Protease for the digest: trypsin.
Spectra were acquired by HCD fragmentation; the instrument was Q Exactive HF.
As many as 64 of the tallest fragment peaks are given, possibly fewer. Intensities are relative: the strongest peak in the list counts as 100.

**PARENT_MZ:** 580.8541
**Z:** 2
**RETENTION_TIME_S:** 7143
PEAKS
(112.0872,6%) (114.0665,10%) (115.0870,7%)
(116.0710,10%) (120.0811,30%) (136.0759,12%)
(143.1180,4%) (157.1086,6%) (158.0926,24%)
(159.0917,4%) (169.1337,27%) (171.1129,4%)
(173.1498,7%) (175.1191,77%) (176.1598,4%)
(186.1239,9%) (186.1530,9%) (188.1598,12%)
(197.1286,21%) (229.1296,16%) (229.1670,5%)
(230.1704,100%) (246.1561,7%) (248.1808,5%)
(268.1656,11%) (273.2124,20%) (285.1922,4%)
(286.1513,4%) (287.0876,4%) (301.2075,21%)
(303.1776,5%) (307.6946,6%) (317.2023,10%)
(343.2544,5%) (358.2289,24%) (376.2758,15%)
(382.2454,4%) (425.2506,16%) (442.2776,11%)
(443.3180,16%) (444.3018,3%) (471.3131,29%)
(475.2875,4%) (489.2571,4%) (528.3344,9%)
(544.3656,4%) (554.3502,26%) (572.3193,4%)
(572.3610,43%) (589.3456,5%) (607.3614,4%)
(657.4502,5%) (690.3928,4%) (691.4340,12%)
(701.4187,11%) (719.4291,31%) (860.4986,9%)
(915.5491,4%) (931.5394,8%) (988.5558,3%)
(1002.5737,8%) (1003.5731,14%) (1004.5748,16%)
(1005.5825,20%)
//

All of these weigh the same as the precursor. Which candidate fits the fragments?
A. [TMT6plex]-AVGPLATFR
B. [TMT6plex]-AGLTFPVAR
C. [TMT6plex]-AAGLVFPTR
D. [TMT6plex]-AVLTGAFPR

[TMT6plex]-AGLTFPVAR, listed as B. Number of matched b and y ions: 5 for A, 12 for B, 3 for C and 3 for D.

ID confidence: firm
What each peak is:
230.1704 → intact tag
175.1191 → y1
572.3610 → b4
719.4291 → b5
120.0811 → F immonium
471.3131 → b3
169.1337 → internal PV-CO
554.3502 → b4-H2O
358.2289 → b2
158.0926 → y1-NH3
301.2075 → b1
197.1286 → internal PV
273.2124 → a1
425.2506 → y4-NH3
229.1296 → y2-NH3
443.3180 → a3
691.4340 → a5
442.2776 → y4
701.4187 → b5-H2O
268.1656 → internal PVA
860.4986 → y8
246.1561 → y2
112.0872 → R-NH3 immonium
157.1086 → y1-H2O
589.3456 → y5
143.1180 → internal GL-CO
544.3656 → a4
915.5491 → b7
572.3193 → y5-NH3
171.1129 → internal GL
690.3928 → y6